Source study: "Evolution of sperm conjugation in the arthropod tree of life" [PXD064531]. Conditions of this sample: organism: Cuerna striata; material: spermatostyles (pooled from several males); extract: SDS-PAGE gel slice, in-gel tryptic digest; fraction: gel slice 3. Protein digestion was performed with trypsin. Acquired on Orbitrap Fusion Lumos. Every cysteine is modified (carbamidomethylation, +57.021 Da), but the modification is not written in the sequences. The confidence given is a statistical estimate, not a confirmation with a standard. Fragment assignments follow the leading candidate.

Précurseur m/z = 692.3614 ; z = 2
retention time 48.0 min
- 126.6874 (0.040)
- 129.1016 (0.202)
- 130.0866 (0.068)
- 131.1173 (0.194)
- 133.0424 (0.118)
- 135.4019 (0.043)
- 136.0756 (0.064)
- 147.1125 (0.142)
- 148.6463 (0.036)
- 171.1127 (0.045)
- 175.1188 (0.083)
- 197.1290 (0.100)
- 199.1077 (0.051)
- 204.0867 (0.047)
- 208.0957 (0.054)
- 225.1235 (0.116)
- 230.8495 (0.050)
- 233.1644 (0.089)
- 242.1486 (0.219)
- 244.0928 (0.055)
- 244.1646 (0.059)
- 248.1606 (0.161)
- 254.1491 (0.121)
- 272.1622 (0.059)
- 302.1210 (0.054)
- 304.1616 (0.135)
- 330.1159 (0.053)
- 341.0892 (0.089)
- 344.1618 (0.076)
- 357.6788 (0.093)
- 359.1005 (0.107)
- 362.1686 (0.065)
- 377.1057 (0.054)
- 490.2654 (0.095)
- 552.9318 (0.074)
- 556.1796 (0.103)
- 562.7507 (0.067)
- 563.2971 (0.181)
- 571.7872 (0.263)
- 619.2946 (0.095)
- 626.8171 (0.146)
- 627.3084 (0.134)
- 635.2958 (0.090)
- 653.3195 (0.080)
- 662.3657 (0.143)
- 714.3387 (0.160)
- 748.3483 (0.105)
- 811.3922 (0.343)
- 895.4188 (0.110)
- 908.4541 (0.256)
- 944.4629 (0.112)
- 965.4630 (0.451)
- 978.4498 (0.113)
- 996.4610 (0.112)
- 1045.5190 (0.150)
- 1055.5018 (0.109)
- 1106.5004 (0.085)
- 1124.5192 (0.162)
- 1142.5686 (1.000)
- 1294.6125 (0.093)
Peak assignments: 147.1125 is y1+ +K; 248.1606 is y2+ +T; 653.3195 is y5+ +EEF; 944.4629 is y7+ +YK; 1045.5190 is y8+ +T; 1142.5686 is y9+ +P; 571.7872 is y9++; 242.1486 is b2+ +IQ; 129.1016 is y1-H2O+; 130.0866 is y1-NH3+; 635.2958 is y5-H2O+; 626.8171 is y10-H2O++; 627.3084 is y10-NH3++; 225.1235 is b2-NH3+; 344.1618 is internal PTY-H2O; 362.1686 is internal PTY; 490.2654 is internal PTYK; 748.3483 is internal PTYKEE; 136.0756 is Y immonium
Candidate: IQPTYKEEFTK - near certain
Molecular formula: C64H98N14O20; Monoisotopic mass: 1382.7082 Da; Mass error: +0.0 ppm; Cleavages seen: 6 of 10; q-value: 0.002; Neutral mass: 1382.708 Da